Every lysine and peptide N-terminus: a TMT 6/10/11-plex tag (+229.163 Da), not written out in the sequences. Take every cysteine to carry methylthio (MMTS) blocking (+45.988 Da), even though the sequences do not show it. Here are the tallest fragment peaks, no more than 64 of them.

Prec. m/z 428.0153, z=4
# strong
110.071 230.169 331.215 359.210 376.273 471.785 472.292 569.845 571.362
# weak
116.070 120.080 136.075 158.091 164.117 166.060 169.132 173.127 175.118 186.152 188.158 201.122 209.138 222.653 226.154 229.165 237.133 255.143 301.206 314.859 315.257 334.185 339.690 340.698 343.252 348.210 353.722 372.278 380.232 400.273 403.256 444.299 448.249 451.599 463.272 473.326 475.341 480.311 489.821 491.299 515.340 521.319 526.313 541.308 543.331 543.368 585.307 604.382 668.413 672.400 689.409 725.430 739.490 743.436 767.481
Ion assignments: 376.273: y(1) +K, 353.722: y(4)++ +SSR, 403.256: y(5)++ +V, 471.785: y(6)++ +H, 314.859: y(6)+++, 521.319: y(7)++ +V, 569.845: y(8)++ +P, 380.232: y(8)+++, 359.210: b(1) +E, 472.292: b(2) +I, 571.362: b(3) +V, 668.413: b(4) +P, 767.481: b(5) +V, 689.409: y(4)-NH3, 463.272: y(6)-NH3++, 331.215: a(1), 444.299: a(2), 543.368: a(3), 739.490: a(5), 209.138: internal-VH-CO, 237.133: internal-VH, 334.185: internal-PVH, 110.071: immonium H, 230.169: cleaved tag
Interpretation: EIVPVHVSSRK (0.99)
Mods: only the fixed ones | Calculated mass: 1708.0401 Da | Precursor error: -4.7 ppm | Intensity explained: 76% | Bond coverage: 8 of 10 | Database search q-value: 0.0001 | Neutral mass: 1708.032 Da | Order not shown by the fragments: S8-R10

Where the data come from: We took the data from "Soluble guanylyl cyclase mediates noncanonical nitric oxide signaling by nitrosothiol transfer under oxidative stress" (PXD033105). Species in the dataset: Mus musculus and Rattus norvegicus. Proteins digested with trypsin, TMT 10-plex labelled, pooled, high-pH RP fractionated; biotinylated (formerly S-nitrosated) peptides enriched by avidin affinity; nano-LC C18 on Orbitrap, data-dependent CID MS/MS. The digestion used trypsin. The experiment used Q Exactive HF as its mass spectrometer.